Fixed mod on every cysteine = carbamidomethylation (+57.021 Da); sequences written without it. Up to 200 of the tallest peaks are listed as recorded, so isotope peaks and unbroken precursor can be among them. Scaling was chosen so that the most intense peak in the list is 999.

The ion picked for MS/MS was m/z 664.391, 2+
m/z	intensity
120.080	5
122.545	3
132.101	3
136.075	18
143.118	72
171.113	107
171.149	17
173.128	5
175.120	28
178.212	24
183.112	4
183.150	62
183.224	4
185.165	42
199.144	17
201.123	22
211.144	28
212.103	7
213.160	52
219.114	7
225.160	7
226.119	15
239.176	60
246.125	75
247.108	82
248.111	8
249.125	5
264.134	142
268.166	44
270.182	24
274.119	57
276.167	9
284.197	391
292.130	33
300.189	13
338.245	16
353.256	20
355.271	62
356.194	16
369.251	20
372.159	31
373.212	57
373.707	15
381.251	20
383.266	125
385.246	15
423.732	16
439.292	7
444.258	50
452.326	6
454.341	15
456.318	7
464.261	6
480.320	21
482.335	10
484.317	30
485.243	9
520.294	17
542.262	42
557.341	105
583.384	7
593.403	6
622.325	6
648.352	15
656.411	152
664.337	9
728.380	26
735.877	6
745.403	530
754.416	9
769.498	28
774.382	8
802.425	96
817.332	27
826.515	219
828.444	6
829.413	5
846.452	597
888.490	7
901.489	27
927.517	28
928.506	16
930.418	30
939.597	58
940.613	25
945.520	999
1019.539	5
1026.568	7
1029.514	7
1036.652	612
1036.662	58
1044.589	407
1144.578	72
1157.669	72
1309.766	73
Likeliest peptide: GLLVVTPQLMTR
Conf.: almost certain, 99%
Runners-up: none in contention
Theoretical neutral mass: 1326.7693 Da; Explained intensity: 57%; Precursor neutral mass: 1326.767 Da; Order not fixed by the main ion series: G1-L2, L9-M10
Ions assigned: y8 = 945.52; y7 = 846.45; y6 = 745.40; y9 = 1044.59; b3 = 284.20; b4 = 383.27; b2 = 171.11; a2 = 143.12; y10 = 1157.67; a4 = 355.27; internal LV = 213.16; internal LV-CO = 185.17; y8-H2O = 927.52; y1 = 175.12; y6-NH3 = 728.38; internal VT = 201.12; y4 = 520.29; internal VV = 199.14; internal VV-CO = 171.15; y7²⁺ = 423.73; internal PQ = 226.12; y5 = 648.35; a5 = 454.34; b5 = 482.34; y2 = 276.17; b6 = 583.38; y8-H2O²⁺ = 464.26; y7-H2O = 828.44; internal VT-CO = 173.13; internal VT-H2O = 183.11

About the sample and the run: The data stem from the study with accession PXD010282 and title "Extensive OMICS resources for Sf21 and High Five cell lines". The study's record names Spodoptera frugiperda and Trichoplusia ni. Sample conditions: strain: High Five; material: cells; extract: tryptic peptides, high pH reversed-phase prefractionated; method: MaxQuant Andromeda peak list, HCD FTMS. For digestion, trypsin was used. Where isotope peaks gave a fragment's charge, it was converted to its singly charged m/z.